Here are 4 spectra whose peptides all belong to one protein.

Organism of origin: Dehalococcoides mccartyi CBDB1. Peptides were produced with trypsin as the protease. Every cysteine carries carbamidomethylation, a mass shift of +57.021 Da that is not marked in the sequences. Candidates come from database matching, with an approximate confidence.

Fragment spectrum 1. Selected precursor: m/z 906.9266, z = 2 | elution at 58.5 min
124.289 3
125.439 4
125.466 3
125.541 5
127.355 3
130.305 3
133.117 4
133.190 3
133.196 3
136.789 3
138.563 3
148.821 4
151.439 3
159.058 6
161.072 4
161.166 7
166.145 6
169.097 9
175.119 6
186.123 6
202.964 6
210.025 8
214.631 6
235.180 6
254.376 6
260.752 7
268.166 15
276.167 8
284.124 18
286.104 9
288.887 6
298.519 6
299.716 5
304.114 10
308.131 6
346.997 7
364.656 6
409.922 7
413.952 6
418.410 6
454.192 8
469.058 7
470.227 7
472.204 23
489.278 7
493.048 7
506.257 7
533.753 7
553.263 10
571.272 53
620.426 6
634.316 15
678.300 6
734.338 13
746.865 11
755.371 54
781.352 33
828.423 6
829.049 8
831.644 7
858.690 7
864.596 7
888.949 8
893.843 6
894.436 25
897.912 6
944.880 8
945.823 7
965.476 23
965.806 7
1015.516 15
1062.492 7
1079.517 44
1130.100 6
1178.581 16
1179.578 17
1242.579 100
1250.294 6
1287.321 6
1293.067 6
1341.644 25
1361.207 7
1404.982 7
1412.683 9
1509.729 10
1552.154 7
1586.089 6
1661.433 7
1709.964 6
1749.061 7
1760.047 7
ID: TSDPAVYNAIM[+15.9949]QETTR (confident, 99%)
Peaks accounted for: 175.119 = y1+ +R | 276.167 = y2+ +T | 506.257 = y4+ +ET | 634.316 = y5+ +Q | 781.352 = y6+ +M[+15.9949] | 894.436 = y7+ +I | 965.476 = y8+ +A | 1079.517 = y9+ +N | 1242.579 = y10+ +Y | 1341.644 = y11+ +V | 1412.683 = y12+ +A | 1509.729 = y13+ +P | 755.371 = y13++ | 304.114 = b3+ +TSD | 472.204 = b5+ +PA | 571.272 = b6+ +V | 734.338 = b7+ +Y | 1015.516 = y9-CH4SO+ | 1062.492 = y9-NH3+ | 1178.581 = y10-CH4SO+ | 746.865 = y13-NH3++ | 286.104 = b3-H2O+ | 454.192 = b5-H2O+ | 553.263 = b6-H2O+ | 897.912 = parent-H2O++ | 169.097 = internal PA | 268.166 = internal PAV | 284.124 = internal DPA | 1179.578 = y10-CH4SO+ 13C

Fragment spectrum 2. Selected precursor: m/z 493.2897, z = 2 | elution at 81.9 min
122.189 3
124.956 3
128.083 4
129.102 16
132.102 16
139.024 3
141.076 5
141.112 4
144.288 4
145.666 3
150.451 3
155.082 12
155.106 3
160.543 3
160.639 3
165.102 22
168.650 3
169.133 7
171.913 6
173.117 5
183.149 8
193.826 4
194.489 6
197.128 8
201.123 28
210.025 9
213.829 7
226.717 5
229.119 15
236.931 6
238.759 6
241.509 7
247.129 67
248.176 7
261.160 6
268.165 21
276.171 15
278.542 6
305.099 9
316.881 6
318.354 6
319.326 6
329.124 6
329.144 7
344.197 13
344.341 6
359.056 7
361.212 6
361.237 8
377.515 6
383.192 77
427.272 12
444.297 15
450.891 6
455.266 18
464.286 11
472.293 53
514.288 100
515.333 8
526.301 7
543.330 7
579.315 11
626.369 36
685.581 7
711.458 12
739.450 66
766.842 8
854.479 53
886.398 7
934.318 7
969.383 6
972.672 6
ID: KFPVPGIDI (confident, 99%)
Peaks accounted for: 132.102 = y1+ +I | 247.129 = y2+ +D | 514.288 = y5+ +PGI | 276.171 = b2+ +KF | 472.293 = b4+ +PV | 626.369 = b6+ +PG | 739.450 = b7+ +I | 854.479 = b8+ +D | 229.119 = y2-H2O+ | 455.266 = b4-NH3+ | 248.176 = a2+ | 444.297 = a4+ | 711.458 = a7+ | 155.082 = internal PG | 169.133 = internal PV-CO | 197.128 = internal PV | 268.165 = internal PGI | 344.197 = internal FPV | 383.192 = internal PGID | 464.286 = internal PVPGI | 579.315 = internal PVPGID

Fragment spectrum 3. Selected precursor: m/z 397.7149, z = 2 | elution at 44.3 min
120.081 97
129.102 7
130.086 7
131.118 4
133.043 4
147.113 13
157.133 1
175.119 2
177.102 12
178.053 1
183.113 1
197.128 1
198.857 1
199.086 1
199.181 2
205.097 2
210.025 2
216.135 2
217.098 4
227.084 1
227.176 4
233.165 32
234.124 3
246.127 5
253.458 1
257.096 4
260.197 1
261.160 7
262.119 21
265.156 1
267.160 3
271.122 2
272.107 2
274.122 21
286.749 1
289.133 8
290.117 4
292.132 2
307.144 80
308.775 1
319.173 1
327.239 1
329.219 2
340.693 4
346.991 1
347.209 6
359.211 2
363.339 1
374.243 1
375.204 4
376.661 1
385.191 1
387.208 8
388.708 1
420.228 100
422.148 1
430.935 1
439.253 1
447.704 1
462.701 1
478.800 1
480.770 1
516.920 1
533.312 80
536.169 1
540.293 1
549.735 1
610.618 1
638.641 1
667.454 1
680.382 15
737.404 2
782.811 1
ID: GGFILCK (confident, 99%)
Peaks accounted for: 147.113 = y1+ +K | 307.144 = y2+ +C | 420.228 = y3+ +L | 533.312 = y4+ +I | 267.160 = y4++ | 680.382 = y5+ +F | 340.693 = y5++ | 737.404 = y6+ +G | 262.119 = b3+ +GGF | 375.204 = b4+ +I | 129.102 = y1-H2O+ | 130.086 = y1-NH3+ | 289.133 = y2-H2O+ | 290.117 = y2-NH3+ | 234.124 = a3+ | 347.209 = a4+ | 388.708 = parent-H2O++ | 177.102 = internal GF-CO | 199.181 = internal IL-CO | 205.097 = internal GF | 227.176 = internal IL | 233.165 = internal FI-CO | 246.127 = internal LC-CO | 261.160 = internal FI | 274.122 = internal LC | 374.243 = internal FIL | 387.208 = internal ILC | 120.081 = imm(F) | 133.043 = imm(C(cam))

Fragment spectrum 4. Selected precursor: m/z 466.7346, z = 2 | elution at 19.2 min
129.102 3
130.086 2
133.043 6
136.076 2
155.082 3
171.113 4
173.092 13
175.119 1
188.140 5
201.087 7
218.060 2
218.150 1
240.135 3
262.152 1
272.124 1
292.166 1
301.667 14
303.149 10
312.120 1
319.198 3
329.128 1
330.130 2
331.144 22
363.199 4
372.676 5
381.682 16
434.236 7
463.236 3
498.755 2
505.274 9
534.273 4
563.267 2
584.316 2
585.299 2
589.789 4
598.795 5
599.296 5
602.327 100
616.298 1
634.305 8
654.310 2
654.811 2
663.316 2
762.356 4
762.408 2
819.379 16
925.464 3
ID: LGCPAATSR (confident, 99%)
Peaks accounted for: 175.119 = y1+ +R | 262.152 = y2+ +S | 363.199 = y3+ +T | 434.236 = y4+ +A | 505.274 = y5+ +A | 602.327 = y6+ +P | 301.667 = y6++ | 762.356 = y7+ +C | 381.682 = y7++ | 819.379 = y8+ +G | 171.113 = b2+ +LG | 331.144 = b3+ +C | 584.316 = y6-H2O+ | 585.299 = y6-NH3+ | 372.676 = y7-H2O++ | 303.149 = a3+ | 155.082 = internal AT-H2O | 173.092 = internal AT | 218.060 = internal GC | 240.135 = internal PAA | 329.128 = internal CPA | 133.043 = imm(C(cam))

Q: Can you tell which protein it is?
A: Serine hydroxymethyltransferase (glyA, Q3ZZG3).

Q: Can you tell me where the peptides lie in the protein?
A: TSDPAVYNAIMQETTR (6-21), GGFILCK (233-239), LGCPAATSR (359-367), KFPVPGIDI (407-415).

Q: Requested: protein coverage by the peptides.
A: The coverage comes to 41 of 415 residues, or 10%.